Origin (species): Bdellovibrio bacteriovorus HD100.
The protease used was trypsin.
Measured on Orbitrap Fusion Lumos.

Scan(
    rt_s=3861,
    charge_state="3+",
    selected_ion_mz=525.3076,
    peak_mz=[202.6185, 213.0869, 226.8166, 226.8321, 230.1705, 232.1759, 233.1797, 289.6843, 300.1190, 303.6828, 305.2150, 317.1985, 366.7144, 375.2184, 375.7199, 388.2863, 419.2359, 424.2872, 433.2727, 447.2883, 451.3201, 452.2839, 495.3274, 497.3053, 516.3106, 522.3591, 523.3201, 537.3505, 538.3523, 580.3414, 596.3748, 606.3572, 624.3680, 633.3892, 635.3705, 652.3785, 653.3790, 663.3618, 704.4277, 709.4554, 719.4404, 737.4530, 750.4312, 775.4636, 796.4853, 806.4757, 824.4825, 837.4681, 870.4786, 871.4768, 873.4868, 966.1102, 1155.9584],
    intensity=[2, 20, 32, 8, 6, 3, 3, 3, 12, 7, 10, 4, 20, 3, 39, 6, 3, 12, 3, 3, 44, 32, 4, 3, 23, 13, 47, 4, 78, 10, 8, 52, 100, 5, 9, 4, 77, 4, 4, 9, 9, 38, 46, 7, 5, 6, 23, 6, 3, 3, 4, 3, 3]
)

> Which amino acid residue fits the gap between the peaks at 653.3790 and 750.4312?
A difference of 97.0522 is observed; it matches proline (P), residue mass 97.0528.

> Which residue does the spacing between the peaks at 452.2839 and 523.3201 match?
They sit 71.0362 apart, and that matches alanine (A) (residue mass 71.0371).

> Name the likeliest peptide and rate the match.
[TMTpro]-FATLSPDSK[TMTpro], 99%

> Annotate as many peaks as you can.
624.3680 → b3
538.3523 → y2
653.3790 → y3
606.3572 → b3-H2O
523.3201 → b2
750.4312 → y4
451.3201 → y1
375.7199 → y4 2+
737.4530 → b4
452.2839 → b1
824.4825 → b5
366.7144 → y4-H2O 2+
213.0869 → internal PD
300.1190 → internal SPD
424.2872 → a1
305.2150 → intact tag
719.4404 → b4-H2O
709.4554 → a4
635.3705 → y3-H2O
596.3748 → a3
806.4757 → b5-H2O
837.4681 → y5
796.4853 → a5
495.3274 → a2
419.2359 → y5 2+

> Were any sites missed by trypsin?
No missed sites.

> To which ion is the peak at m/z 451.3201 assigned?
The peak at m/z 451.3201 is assigned to y1, which represents the last residue (K), charge 1+.